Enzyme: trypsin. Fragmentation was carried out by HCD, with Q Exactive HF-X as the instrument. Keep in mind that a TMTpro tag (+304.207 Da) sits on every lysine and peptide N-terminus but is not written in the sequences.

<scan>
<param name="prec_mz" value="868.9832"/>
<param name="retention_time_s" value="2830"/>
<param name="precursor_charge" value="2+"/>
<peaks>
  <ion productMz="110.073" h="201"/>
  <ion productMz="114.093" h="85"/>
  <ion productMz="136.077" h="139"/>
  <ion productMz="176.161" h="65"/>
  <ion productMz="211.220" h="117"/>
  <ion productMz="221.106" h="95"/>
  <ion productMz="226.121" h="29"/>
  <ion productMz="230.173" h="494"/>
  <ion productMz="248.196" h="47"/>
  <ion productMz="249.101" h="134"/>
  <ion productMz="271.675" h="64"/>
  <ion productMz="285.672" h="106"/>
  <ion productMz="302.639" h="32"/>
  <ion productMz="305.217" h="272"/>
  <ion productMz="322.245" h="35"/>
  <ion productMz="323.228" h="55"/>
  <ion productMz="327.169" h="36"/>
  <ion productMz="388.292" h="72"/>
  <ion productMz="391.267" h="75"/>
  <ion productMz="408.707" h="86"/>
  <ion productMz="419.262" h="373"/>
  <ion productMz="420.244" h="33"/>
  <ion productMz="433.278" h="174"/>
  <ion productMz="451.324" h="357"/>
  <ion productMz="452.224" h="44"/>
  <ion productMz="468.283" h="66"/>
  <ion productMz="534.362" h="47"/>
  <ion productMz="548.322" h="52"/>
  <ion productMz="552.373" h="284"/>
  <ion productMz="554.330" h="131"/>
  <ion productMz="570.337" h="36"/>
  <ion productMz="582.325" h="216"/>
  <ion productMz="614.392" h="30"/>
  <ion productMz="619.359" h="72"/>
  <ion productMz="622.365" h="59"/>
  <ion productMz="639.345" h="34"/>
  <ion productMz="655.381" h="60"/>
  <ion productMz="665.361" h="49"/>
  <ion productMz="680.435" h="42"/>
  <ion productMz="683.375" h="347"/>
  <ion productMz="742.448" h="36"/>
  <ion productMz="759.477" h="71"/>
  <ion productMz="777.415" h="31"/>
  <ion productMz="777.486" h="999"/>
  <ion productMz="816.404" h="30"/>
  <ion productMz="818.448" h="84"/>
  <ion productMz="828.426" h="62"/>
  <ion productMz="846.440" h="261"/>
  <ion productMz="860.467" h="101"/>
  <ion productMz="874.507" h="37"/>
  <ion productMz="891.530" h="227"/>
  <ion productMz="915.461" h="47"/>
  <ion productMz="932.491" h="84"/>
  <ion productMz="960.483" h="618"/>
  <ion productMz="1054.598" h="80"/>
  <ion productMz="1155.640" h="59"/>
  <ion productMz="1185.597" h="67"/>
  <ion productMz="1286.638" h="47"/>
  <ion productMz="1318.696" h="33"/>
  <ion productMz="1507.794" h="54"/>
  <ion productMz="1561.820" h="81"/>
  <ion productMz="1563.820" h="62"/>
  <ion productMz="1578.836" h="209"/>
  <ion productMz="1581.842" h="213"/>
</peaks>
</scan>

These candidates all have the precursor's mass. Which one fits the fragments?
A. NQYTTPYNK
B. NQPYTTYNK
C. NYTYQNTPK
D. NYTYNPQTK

D.

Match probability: 0.99
Fragment assignments: y1 451.324; y2 552.373; y3 680.435; y4 777.486; y5 891.530; y6 1054.598; y7 1155.640; b1 419.262; b2 582.325; b3 683.375; b4 846.440; b5 960.483; b7 1185.597; b8 1286.638; y2-H2O 534.362; y4-H2O 759.477; y5-NH3 874.507; b3-H2O 665.361; b4-H2O 828.426; a1 391.267; a2 554.330; a3 655.381; a4 818.448; a5 932.491; p-NH3 2+ 860.467; internal-PQ 226.121; internal-PQT 327.169; immonium Y 136.077; whole tag 305.217